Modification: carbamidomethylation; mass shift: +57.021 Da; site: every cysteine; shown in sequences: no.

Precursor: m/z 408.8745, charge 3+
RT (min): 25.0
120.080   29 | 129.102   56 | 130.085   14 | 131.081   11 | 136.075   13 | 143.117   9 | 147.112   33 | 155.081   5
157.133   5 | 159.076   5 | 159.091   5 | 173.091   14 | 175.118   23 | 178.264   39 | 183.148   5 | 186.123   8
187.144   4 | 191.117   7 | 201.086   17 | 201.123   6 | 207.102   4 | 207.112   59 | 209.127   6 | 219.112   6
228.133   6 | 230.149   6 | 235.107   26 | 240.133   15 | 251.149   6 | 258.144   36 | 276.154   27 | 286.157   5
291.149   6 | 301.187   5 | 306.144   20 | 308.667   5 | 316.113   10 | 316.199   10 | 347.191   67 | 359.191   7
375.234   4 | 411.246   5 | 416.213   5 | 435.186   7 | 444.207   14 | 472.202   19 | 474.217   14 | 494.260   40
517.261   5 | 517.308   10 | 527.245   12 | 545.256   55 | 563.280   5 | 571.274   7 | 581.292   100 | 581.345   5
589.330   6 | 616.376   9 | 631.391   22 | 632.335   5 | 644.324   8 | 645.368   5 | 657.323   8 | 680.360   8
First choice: TKEDAVSFAEK
Certainty: 99%
Chemical formula: C53H85N13O20 | Calculated monoisotopic mass: 1223.6034 Da | Error: -1.4 ppm | Share of listed intensity explained: 69% | Bond coverage: 9 of 10 | From protein: NADH dehydrogenase [ubiquinone] iron-sulfur protein 4, mitochondrial (NDUFS4, A0A8I5N312) | Location: 151-161
Explained peaks:
147.112	y1 +K
276.154	y2 +E
347.191	y3 +A
494.260	y4 +F
581.292	y5 +S
291.149	y5²⁺
680.360	y6 +V
230.149	b2 +TK
359.191	b3 +E
474.217	b4 +D
545.256	b5 +A
644.324	b6 +V
129.102	y1-H2O
130.085	y1-NH3
258.144	y2-H2O
563.280	y5-H2O
527.245	b5-H2O
517.261	a5
173.091	int. AE-CO
191.117	int. FA-CO
201.086	int. AE
207.112	int. SF-CO
219.112	int. FA
235.107	int. SF
306.144	int. SFA
316.113	int. EDA
435.186	int. SFAE
444.207	int. KEDA
120.080	immonium F

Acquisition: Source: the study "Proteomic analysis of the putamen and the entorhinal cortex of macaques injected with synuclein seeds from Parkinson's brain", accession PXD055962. Recorded for this sample: organism: Papio (baboon). Digestion of the proteins employed trypsin. Data were collected with HCD fragmentation on Orbitrap Fusion Lumos.